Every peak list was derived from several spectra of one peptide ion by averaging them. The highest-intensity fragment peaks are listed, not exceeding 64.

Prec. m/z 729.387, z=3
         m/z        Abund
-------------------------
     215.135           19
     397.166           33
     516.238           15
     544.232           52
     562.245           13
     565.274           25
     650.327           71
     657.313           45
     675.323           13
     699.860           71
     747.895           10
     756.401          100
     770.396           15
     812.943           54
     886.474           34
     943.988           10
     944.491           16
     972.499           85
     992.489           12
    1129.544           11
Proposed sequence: ELGDFLLVGIHTDQTISATR (high, 99%)
Modified residues: none; Share of listed intensity explained: 98%; Cleavages seen: 10 of 19
Ion assignments:
| m/z | ion |
|---|---|
| 756.401 | y14^2+ |
| 972.499 | y18^2+ |
| 699.860 | y13^2+ |
| 650.327 | y12^2+ |
| 812.943 | y15^2+ |
| 544.232 | b5-H2O |
| 657.313 | b6-H2O |
| 886.474 | y16^2+ |
| 397.166 | b4-H2O |
| 565.274 | y10^2+ |
| 215.135 | a2 |
| 944.491 | b9 |
| 770.396 | b7-H2O |
| 562.245 | b5 |
| 675.323 | b6 |
| 992.489 | y9 |
| 1129.544 | y10 |
| 943.988 | y17^2+ |
| 747.895 | y14-NH3^2+ |

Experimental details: The sample was sourced from Zea mays. Frag. method: CID.